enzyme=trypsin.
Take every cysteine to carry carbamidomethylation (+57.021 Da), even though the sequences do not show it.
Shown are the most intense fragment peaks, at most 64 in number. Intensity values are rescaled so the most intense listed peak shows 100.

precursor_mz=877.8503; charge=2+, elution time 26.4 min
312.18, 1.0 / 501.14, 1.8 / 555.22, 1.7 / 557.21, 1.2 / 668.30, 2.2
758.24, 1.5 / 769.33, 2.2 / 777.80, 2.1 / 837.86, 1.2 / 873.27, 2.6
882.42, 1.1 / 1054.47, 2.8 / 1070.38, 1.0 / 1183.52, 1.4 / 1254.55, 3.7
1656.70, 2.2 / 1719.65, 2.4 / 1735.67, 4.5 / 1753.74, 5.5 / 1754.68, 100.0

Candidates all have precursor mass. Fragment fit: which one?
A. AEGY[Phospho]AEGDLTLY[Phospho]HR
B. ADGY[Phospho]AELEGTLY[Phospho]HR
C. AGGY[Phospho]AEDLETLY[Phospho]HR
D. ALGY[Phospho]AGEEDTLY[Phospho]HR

A: AEGY[Phospho]AEGDLTLY[Phospho]HR. Matched ions (b and y): 12 for A, 4 for B, 4 for C and 4 for D.

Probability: 0.99
Matched peaks:
* 312.18 = y2
* 501.14 = b4
* 555.22 = y3
* 668.30 = y4
* 758.24 = b7
* 769.33 = y5
* 777.80 = y12^2
* 873.27 = b8
* 882.42 = y6
* 1054.47 = y8
* 1183.52 = y9
* 1254.55 = y10
* 1754.68 = prec